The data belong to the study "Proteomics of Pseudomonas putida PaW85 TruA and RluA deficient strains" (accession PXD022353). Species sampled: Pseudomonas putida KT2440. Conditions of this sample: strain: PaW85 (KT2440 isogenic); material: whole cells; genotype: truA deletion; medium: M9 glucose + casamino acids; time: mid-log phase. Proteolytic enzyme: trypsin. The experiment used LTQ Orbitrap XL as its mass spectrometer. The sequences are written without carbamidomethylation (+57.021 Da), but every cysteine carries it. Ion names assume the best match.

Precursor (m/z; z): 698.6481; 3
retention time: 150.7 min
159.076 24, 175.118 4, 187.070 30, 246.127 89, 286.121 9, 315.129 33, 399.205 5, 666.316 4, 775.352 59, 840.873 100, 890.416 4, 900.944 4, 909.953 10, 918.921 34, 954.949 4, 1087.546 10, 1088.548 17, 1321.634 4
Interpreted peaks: 175.12 [y1]; 666.32 [y12^2+]; 775.35 [y14^2+]; 840.87 [y15^2+]; 918.92 [y17^2+]; 187.07 [b2]; 315.13 [b4]; 159.08 [a2]; 286.12 [internal-GPM]
Candidate peptides:
#1 DAAGVMSMNFGPMNRPGGER | 90%
Formula: C85H136N28O28S3; Monoisotopic mass: 2092.9241 Da; Backbone bonds with an ion: 7 of 19; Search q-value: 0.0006; Source protein: DNA helicase-related protein (PP_3691, Q88GN0); Protein positions: 1774-1793; Organism: Pseudomonas putida; Neutral mass: 2092.922 Da; Residues whose order the peaks leave open: D1-A2, S7-M8, N9-E19